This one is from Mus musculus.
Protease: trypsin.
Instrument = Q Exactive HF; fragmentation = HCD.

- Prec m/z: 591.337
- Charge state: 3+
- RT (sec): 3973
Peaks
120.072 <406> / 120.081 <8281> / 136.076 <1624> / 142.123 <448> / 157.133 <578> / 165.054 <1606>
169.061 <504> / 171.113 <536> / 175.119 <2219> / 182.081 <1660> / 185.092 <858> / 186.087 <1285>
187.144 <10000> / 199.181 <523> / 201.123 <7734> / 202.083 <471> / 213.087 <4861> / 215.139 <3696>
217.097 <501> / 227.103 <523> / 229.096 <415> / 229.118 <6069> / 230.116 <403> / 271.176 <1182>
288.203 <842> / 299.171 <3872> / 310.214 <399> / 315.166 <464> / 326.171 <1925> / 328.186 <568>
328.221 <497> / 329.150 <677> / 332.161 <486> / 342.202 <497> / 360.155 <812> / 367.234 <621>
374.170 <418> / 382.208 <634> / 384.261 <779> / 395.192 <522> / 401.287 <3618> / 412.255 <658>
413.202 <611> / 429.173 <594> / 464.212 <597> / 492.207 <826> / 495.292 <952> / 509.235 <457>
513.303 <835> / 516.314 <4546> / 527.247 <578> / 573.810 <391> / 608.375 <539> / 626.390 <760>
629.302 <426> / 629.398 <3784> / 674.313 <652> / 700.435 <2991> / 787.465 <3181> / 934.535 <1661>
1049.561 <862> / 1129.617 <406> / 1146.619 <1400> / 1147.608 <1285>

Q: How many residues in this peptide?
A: Residue count: 16.

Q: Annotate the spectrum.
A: 175.119 [y1+], 288.203 [y2+], 401.287 [y3+], 516.314 [y4+], 629.398 [y5+], 700.435 [y6+], 787.465 [y7+], 934.535 [y8+], 1049.561 [y9+], 1146.619 [y10+], 573.810 [y10++], 215.139 [b2+], 328.221 [b3+], 513.303 [b5+], 626.390 [b6+], 271.176 [y2-NH3+], 384.261 [y3-NH3+], 310.214 [b3-H2O+], 367.234 [b4-H2O+], 495.292 [b5-H2O+], 608.375 [b6-H2O+], 187.144 [a2+], 171.113 [int IG], 185.092 [int PD-CO], 186.087 [int GQ], 201.123 [int ID-CO], 213.087 [int PD], 229.118 [int ID], 299.171 [int IGQ], 326.171 [int LPD], 342.202 [int IDL], 360.155 [int PDF], 412.255 [int IIGQ], 120.081 [immonium F]

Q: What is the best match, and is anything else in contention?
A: TIIGQLPDFSAIDLIR
Probability correct: 99%

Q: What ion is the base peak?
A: The identity of the m/z 187.144 peak is a2+: the first 2 residues (TI), charge 1+, minus CO.

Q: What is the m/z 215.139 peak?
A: m/z 215.139 is due to b2+, that is, the first 2 residues (TI), charge 1+.

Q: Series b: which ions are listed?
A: b2, b3, b5 and b6.

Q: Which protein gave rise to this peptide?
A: Meprin A subunit alpha (Mep1a, P28825), residues 236 to 251.